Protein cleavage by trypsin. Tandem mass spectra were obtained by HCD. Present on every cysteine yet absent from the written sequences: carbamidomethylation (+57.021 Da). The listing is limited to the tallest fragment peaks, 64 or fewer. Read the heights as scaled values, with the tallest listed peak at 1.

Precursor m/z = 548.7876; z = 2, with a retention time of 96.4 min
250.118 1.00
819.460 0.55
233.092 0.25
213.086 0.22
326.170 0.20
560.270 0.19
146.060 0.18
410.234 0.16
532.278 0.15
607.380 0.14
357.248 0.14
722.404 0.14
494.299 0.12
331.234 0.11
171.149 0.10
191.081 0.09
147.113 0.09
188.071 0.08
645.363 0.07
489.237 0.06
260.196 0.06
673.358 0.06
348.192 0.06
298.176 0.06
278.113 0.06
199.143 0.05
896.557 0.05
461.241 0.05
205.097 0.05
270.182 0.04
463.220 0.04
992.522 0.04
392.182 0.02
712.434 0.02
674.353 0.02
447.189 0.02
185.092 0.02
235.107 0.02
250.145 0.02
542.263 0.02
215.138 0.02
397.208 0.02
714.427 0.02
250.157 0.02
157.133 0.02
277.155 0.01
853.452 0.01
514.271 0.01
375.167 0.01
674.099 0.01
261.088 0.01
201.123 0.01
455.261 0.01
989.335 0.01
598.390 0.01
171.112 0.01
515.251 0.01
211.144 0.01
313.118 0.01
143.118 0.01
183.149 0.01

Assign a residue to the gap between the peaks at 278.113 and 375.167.
The step is 97.054; proline (P) has residue mass 97.053 and matches it.

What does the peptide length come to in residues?
9 residues in total.

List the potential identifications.
NYPDIYALK (confidence 0.99)

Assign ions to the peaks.
- 147.113: y1
- 260.196: y2
- 331.234: y3
- 494.299: y4
- 607.380: y5
- 722.404: y6
- 819.460: y7
- 410.234: y7(2+)
- 278.113: b2
- 375.167: b3
- 261.088: b2-NH3
- 250.118: a2
- 185.092: internal PD-CO
- 213.086: internal PD
- 235.107: internal YA
- 277.155: internal IY
- 326.170: internal PDI
- 348.192: internal IYA
- 392.182: internal DIY
- 463.220: internal DIYA
- 489.237: internal YPDI
- 560.270: internal PDIYA
- 673.358: internal PDIYAL
Looks chimeric with: VVALNAGIPLK [z=2] - b2 199.143, b3 270.182, y3 357.248, y6 598.390, y7 712.434, y9 896.557